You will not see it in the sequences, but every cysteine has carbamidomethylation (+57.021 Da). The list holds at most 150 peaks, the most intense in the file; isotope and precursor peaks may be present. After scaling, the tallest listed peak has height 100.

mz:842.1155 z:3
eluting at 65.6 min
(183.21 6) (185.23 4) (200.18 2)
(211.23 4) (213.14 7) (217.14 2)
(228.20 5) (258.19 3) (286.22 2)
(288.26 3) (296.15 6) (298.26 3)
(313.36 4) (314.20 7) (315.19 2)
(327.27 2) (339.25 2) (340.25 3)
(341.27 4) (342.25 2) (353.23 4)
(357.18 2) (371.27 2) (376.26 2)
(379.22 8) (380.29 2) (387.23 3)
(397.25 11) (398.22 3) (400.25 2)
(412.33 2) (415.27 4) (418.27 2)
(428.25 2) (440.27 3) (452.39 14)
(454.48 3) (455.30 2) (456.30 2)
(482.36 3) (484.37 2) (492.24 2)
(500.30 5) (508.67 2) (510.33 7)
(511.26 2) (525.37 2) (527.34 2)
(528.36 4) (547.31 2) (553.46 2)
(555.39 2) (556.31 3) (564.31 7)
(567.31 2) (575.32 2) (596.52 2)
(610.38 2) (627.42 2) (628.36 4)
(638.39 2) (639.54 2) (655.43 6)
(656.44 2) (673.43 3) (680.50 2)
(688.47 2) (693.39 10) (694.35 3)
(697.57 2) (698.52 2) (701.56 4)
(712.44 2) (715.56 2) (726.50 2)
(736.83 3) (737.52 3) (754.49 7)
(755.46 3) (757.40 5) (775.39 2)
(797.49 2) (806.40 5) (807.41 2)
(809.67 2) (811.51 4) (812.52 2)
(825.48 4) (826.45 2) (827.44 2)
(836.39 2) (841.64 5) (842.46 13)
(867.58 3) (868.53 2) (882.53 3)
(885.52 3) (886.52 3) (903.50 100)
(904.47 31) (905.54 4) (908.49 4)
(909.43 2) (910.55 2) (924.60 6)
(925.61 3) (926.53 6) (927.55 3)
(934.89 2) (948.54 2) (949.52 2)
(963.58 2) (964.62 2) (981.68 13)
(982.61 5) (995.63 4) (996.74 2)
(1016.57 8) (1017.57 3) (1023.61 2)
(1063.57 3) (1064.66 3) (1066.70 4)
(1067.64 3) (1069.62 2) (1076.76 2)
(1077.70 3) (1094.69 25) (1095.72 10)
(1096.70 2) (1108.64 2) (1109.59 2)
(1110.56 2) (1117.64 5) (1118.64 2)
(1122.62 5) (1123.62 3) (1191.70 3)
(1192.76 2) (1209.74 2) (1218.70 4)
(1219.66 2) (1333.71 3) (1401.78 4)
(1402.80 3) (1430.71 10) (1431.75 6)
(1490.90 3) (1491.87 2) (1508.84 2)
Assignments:
- y4, 564.31
- y5, 693.39
- y6, 806.40
- y7, 903.50
- y7²⁺, 452.39
- y8, 1016.57
- y9, 1117.64
- y10, 1218.70
- y11, 1333.71
- y12, 1430.71
- b2, 228.20
- b4, 428.25
- b6, 655.43
- b7, 754.49
- b9, 924.60
- b10, 981.68
- b11, 1094.69
- b12, 1191.70
- b15, 1508.84
- y2-H2O, 258.19
- b2-NH3, 211.23
- b6-NH3, 638.39
- b8-H2O²⁺, 397.25
- a2, 200.18
- b6 13C, 656.44
- y5 13C, 694.35
- b7 13C, 755.46
- y6 13C, 807.41
- y7 13C, 904.47
- b9 13C, 925.61
- b10 13C, 982.61
- y8 13C, 1017.57
- b11 13C, 1095.72
- y9 13C, 1118.64
- b12 13C, 1192.76
- y10 13C, 1219.66
- y12 13C, 1431.75
Proposed peptides:
* VKAENIVGLGLPDTTIPIECQEK, 0.99
Modified residues: only the fixed ones | Monoisotopic mass: 2523.3254 Da | From protein: Titin (TTN, Q8WZ42) | Position in protein: 18409-18431 | Measured neutral mass: 2523.325 Da | Order taken from the database: V1-K2, A3-E4, N5-I6, G8-L9, C20-K23

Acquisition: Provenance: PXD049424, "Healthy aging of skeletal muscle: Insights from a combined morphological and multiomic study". The sample was sourced from Homo sapiens. Proteins were proteolysed with trypsin. Mass spectrometer: Orbitrap Fusion Lumos. Fragmentation method: HCD. Fragment tolerance: 0.5 m/z.